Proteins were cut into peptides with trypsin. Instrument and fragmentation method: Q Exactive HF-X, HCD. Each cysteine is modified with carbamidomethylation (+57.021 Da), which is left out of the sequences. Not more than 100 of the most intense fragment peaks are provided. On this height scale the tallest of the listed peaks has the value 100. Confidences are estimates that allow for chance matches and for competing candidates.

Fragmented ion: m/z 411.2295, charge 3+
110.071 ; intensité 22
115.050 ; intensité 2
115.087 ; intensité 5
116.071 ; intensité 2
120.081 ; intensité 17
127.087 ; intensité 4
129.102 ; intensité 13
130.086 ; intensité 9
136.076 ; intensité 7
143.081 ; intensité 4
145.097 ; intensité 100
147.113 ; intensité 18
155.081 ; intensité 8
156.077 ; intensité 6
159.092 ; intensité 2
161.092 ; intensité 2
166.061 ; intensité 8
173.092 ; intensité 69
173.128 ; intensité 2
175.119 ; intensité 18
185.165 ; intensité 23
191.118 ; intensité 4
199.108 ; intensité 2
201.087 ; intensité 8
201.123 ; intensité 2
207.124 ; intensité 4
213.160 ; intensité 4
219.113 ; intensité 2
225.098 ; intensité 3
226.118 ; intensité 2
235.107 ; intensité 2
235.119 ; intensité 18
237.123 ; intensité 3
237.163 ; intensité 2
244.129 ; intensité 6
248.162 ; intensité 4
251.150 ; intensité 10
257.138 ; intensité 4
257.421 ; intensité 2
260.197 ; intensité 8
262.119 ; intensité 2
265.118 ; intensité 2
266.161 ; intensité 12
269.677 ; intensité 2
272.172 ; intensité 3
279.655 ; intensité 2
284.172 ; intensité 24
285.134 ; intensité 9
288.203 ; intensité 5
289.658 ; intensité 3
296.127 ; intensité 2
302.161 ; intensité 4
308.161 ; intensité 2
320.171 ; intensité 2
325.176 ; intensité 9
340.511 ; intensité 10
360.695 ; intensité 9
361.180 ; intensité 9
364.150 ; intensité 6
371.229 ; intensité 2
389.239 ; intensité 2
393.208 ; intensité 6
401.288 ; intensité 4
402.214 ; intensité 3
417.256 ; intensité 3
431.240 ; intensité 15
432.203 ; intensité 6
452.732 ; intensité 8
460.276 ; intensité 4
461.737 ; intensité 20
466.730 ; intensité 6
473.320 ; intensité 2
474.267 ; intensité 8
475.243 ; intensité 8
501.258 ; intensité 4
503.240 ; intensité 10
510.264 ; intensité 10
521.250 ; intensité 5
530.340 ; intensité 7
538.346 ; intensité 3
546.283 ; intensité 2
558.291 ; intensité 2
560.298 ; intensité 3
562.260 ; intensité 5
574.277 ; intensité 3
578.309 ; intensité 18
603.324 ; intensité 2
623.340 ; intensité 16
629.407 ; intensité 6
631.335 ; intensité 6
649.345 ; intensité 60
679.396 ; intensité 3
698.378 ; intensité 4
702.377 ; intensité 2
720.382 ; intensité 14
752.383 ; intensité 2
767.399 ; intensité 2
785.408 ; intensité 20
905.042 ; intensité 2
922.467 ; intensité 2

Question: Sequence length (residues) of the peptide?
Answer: 10 amino acid residues.

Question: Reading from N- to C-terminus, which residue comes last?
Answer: Arginine [R].

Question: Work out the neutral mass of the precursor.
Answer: 1230.667 Da [(m/z − 1.00728) × 3].

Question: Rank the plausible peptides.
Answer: LVPHSCHLIR (almost certain)

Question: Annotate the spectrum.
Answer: H immonium 110.071, y(1) 175.119, a(2) 185.165, b(2) 213.160, y(4)++ 269.677, y(2) 288.203, y(7)+++ 308.161, y(8)+++ 340.511, y(6)++ 393.208, y(3) 401.288, y(7)-H2O++ 452.732, y(7)++ 461.737, y(8)-H2O++ 501.258, y(8)++ 510.264, y(4) 538.346, y(5) 698.378, y(6)-H2O 767.399, y(6) 785.408, y(7) 922.467
Probable co-eluting peptide: TAAFFHK, charge 2, m/z 411.22; its peaks: y(1) 147.113, b(2) 173.092, b(3) 244.129, y(2) 284.172, y(3) 431.240, y(4) 578.309, y(5) 649.345, y(6) 720.382